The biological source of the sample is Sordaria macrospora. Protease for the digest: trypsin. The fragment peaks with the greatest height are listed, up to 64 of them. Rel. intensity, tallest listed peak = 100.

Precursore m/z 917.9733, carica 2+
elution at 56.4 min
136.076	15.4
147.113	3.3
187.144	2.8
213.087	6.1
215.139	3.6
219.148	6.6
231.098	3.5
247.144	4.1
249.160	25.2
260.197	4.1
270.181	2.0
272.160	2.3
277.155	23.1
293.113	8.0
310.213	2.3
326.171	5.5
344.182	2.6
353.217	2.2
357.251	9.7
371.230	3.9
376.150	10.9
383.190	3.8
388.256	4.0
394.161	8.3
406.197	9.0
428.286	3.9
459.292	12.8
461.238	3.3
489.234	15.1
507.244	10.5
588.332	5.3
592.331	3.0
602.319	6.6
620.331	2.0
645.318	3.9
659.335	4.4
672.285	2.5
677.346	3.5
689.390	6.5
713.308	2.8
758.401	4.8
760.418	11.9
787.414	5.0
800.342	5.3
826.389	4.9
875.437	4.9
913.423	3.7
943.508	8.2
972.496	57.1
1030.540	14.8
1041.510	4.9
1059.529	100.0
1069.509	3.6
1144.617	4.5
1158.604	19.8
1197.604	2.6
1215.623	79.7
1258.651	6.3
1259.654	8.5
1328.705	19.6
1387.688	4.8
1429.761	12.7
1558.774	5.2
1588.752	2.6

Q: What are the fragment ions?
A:
- y(1) +K, 147.113
- y(2) +L, 260.197
- y(3) +Q, 388.256
- y(4) +A, 459.292
- y(5) +E, 588.332
- y(6) +T, 689.390
- y(7) +A, 760.418
- y(8) +D, 875.437
- y(9) +P, 972.496
- y(10) +S, 1059.529
- y(11) +V, 1158.604
- y(12) +G, 1215.623
- y(13) +L, 1328.705
- y(14) +T, 1429.761
- y(15) +E, 1558.774
- b(2) +LY, 277.155
- b(3) +E, 406.197
- b(4) +T, 507.244
- b(5) +L, 620.331
- b(6) +G, 677.346
- y(3)-NH3, 371.230
- y(10)-H2O, 1041.510
- y(12)-H2O, 1197.604
- b(4)-H2O, 489.234
- b(5)-H2O, 602.319
- b(6)-H2O, 659.335
- b(7)-H2O, 758.401
- a(2), 249.160
- a(5), 592.331
- internal TL-CO, 187.144
- internal PD, 213.087
- internal TL, 215.139
- internal ET, 231.098
- internal LGV, 270.181
- internal TLG, 272.160
- internal YE, 293.113
- internal ETL-H2O, 326.171
- internal ETL, 344.182
- internal YET-H2O, 376.150
- internal YET, 394.161
- imm(Y), 136.076

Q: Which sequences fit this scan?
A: LYETLGVSPDATEAQLK
Est. probability: 0.99